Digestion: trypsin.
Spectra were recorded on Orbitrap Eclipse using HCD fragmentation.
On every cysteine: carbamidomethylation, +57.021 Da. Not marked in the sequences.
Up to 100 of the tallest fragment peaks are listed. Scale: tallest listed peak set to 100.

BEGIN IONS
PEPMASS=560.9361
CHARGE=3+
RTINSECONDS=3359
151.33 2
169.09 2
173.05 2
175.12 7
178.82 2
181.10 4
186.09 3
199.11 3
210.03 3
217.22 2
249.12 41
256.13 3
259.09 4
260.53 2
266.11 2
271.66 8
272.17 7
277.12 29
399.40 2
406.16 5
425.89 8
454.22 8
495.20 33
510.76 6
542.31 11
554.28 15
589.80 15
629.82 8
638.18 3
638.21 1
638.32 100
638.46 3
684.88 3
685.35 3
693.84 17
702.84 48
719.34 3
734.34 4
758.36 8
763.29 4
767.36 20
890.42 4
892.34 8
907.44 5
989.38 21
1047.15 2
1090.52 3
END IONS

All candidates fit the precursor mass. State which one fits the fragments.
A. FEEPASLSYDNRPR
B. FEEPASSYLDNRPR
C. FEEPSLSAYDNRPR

A
Ion matches (b and y): 14 for A, 12 for B and 10 for C.

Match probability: 99%
Peak identities:
175.12,y(1)
249.12,a(2)
256.13,int(PAS)
259.09,int(EE)
271.66,y(4)^2
272.17,y(2)
277.12,b(2)
406.16,b(3)
425.89,y(11)^3
454.22,y(7)^2
510.76,y(8)^2
542.31,y(4)
554.28,y(9)^2
589.80,y(10)^2
629.82,y(11)-17^2
638.32,y(11)^2
693.84,y(12)-18^2
702.84,y(12)^2
758.36,y(13)-18^2
767.36,y(13)^2
890.42,y(7)-17
907.44,y(7)
1090.52,y(9)-17